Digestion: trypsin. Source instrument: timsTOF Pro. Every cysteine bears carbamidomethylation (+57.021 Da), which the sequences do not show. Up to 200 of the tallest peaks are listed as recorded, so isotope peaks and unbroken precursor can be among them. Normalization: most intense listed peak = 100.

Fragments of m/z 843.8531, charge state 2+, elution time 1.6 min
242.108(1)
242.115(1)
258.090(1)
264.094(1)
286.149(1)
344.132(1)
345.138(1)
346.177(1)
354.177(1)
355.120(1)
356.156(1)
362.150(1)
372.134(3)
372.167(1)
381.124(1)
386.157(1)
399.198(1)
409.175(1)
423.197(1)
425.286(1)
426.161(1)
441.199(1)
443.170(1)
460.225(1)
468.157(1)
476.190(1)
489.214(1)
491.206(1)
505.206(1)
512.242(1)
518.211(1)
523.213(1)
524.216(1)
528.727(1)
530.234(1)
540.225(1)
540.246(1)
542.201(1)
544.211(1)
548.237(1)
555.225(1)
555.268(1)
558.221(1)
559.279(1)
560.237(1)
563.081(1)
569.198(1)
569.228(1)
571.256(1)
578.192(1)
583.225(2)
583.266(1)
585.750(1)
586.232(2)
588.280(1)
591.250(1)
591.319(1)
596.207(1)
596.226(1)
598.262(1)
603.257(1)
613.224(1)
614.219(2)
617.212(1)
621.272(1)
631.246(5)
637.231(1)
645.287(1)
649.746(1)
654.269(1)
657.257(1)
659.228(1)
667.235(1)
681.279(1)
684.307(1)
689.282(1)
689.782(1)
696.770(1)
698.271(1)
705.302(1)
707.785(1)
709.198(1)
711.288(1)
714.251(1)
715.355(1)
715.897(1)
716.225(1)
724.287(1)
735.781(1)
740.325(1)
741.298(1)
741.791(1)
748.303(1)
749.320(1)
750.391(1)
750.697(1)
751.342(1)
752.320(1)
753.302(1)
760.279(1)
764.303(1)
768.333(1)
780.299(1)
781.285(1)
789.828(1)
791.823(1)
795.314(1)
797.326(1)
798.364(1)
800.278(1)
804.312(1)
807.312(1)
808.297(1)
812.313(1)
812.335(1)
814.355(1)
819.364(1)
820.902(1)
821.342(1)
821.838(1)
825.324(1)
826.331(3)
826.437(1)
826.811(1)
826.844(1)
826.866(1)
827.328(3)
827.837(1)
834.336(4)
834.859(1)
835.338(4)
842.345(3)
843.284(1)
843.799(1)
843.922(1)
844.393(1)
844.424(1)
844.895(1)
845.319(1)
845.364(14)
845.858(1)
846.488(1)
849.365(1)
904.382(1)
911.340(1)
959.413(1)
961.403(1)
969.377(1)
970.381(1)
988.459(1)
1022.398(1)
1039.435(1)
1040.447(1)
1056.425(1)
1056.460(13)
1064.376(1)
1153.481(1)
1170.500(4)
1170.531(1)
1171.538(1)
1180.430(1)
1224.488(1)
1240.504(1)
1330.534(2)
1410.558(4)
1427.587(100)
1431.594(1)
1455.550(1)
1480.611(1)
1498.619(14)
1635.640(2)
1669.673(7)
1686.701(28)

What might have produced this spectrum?
* STAPCNPNPCQNNGR [firm, 99%]

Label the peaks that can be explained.
* 242.115 = b3-H2O
* 258.090 = int PC
* 346.177 = y3
* 372.134 = int PCN
* 423.197 = int NPNP
* 443.170 = int APCN
* 460.225 = y4
* 528.727 = y9++
* 571.256 = y5-NH3
* 583.225 = int PCNPN
* 585.750 = y10++
* 588.280 = y5
* 603.257 = a6
* 614.219 = b6-NH3
* 631.246 = b6
* 657.257 = y11-NH3++
* 711.288 = int PNPCQN
* 741.298 = y13-NH3++
* 748.303 = y6
* 791.823 = y14-NH3++
* 825.324 = b8-NH3
* 834.859 = p-H2O++
* 959.413 = y8
* 1039.435 = y9-NH3
* 1056.460 = y9
* 1153.481 = y10-NH3
* 1170.500 = y10
* 1330.534 = y11
* 1410.558 = y12-NH3
* 1427.587 = y12
* 1455.550 = b13
* 1498.619 = y13
* 1686.701 = p

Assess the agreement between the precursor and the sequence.
The error is -4.9 ppm, given a calculated m/z of 843.8572.

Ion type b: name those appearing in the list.
b6 and b13.

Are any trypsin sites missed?
Zero missed sites.

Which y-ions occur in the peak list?
y3, y4, y5, y6, y8, y9, y10, y11, y12 and y13.